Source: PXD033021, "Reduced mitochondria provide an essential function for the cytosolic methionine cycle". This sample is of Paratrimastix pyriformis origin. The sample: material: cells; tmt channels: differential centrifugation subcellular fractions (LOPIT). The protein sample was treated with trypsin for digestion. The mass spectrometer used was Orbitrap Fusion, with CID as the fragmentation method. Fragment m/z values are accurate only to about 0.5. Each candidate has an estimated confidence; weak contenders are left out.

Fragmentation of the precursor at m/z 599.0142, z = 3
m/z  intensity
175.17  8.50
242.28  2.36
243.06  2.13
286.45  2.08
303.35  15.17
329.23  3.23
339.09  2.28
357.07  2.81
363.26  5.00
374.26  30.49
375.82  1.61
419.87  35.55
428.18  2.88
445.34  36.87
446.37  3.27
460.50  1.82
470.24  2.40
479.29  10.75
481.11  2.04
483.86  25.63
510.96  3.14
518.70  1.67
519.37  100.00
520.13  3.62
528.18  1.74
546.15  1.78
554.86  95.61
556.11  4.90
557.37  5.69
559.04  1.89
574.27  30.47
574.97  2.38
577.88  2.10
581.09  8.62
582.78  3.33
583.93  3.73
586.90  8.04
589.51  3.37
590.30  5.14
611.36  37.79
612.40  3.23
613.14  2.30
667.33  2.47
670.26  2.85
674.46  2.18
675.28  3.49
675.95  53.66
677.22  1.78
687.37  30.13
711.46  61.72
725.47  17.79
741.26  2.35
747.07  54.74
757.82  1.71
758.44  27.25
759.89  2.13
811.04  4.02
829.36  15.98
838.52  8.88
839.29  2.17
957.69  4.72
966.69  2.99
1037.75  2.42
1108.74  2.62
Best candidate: (tmt)-VPADLLQAALEAAQR, confident
PTMs: a TMT 6/10/11-plex tag on the N-terminus
Monoisotopic mass: 1794.0202 Da
Error: +0.3 ppm
Share of listed intensity explained: 86%
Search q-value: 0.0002
Source protein: Cytidine deaminase (PAPYR_1093, A0ABQ8UWF9)
Position in protein: 228-242
Organism: Paratrimastix pyriformis
Observed mass: 1794.021 Da
Explained peaks: [(175.17, "y1"), (303.35, "y2"), (374.26, "y3"), (445.34, "y4"), (574.27, "y5"), (687.37, "y6"), (758.44, "y7"), (829.36, "y8"), (329.23, "b1"), (725.47, "b5"), (838.52, "b6"), (419.87, "b6^2"), (966.69, "b7"), (483.86, "b7^2"), (1037.75, "b8"), (519.37, "b8^2"), (1108.74, "b9"), (554.86, "b9^2"), (611.36, "b10^2"), (675.95, "b11^2"), (711.46, "b12^2"), (747.07, "b13^2"), (811.04, "b14^2"), (557.37, "y5-NH3"), (479.29, "y9^2 or b3-H2O"), (446.37, "y4+i")]